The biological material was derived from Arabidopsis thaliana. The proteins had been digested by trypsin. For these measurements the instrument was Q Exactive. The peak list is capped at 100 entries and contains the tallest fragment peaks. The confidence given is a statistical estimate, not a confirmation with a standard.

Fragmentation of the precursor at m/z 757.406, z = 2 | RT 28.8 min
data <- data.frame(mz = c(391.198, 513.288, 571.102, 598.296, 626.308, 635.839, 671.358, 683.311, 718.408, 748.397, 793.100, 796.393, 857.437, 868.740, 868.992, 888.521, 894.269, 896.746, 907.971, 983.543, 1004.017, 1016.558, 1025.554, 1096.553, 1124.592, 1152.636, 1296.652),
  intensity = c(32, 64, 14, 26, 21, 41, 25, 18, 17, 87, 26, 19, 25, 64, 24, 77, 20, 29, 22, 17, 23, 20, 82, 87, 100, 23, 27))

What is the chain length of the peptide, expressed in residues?
A total of 17 residues.

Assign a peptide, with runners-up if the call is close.
- ATASSAHGLGTAALSAK: very high, 99%

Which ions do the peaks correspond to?
748.397 (p-H2O++), 888.521 (y10), 513.288 (y11++), 635.839 (y14++), 1296.652 (b15), 671.358 (y15++), 796.393 (b9), 683.311 (b8), 718.408 (y8)

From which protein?
Plastidal glycolate/glycerate translocator 1, chloroplastic (PLGG1, Q9FVQ4), residues 459 to 475 (not unique: other genes encoding it, 3).

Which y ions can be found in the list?
y8, y10, y11, y14 and y15.

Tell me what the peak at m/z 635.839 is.
The ion y14++ accounts for m/z 635.839: the last 14 residues (SSAHGLGTAALSAK), charge 2+.